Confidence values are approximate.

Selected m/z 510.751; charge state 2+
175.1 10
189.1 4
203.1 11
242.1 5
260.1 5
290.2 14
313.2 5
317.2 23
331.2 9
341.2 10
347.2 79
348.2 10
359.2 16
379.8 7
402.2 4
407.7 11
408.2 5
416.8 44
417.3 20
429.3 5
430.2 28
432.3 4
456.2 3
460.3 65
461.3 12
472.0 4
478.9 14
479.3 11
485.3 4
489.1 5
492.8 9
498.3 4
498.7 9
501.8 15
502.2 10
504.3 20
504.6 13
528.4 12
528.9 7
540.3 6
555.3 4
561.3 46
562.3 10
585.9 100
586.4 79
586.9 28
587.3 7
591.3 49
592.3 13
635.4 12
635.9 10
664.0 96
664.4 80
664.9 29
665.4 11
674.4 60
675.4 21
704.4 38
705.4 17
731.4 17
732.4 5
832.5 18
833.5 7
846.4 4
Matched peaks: 175.1 [y1] | 290.2 [y2] | 347.2 [y3] | 460.3 [y4] | 591.3 [y5] | 704.4 [y6] | 832.5 [y7] | 416.8 [y7^2] | 189.1 [b2] | 317.2 [b3] | 430.2 [b4] | 561.3 [b5] | 674.4 [b6] | 731.4 [b7] | 846.4 [b8] | 402.2 [a4] | 501.8 [precursor-18^2] | 461.3 [y4 13C] | 562.3 [b5 13C] | 592.3 [y5 13C] | 675.4 [b6 13C] | 705.4 [y6 13C] | 732.4 [b7 13C] | 833.5 [y7 13C]
Best hit: GMQLMIGDR 0.99
Share of listed intensity explained: 46% | From protein: Small ribosomal subunit protein uS15 (rpsO, B7GNH3) | Position in protein: 55-63 | Organism: Bifidobacterium longum | Neutral mass: 1019.487 Da | Residues whose order the peaks leave open: G1-M2

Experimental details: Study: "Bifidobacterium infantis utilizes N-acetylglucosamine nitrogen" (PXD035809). The study's record names Bifidobacterium longum subsp. infantis and Bifidobacterium longum subsp. infantis ATCC 15697 = JCM 1222 = DSM 20088. Experimental condition: strain: ATCC 15697 (UMA 272); material: cells; medium: modified MRS with L-cysteine 0.03% only; time: mid-exponential phase. The digestion used trypsin. Instrument: Orbitrap Fusion. Fragment m/z values are accurate only to about 0.5.